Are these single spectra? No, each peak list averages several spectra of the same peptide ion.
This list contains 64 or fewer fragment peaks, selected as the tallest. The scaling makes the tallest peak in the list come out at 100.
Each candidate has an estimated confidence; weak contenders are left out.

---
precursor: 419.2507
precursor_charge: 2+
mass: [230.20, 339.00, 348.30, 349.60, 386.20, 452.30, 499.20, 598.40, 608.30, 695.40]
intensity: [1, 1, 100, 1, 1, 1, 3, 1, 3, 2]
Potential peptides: {"AAPVIRPN": "very high"}
Mods: none; Calculated monoisotopic mass: 836.4868 Da; Matched intensity: 95%; Protein: Transcription antitermination protein NusB (nusB, P0A780); Order taken from the database: P3-V4, P7-N8
Labelled peaks: 386.20 is y3 +RPN | 499.20 is y4 +I | 695.40 is y6 +PV | 348.30 is y6++ | 452.30 is b5 | 608.30 is b6 +R

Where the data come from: Material from Escherichia coli was analysed. Precursors were fragmented using CID. The fragment scans are low resolution (about ±0.5 m/z).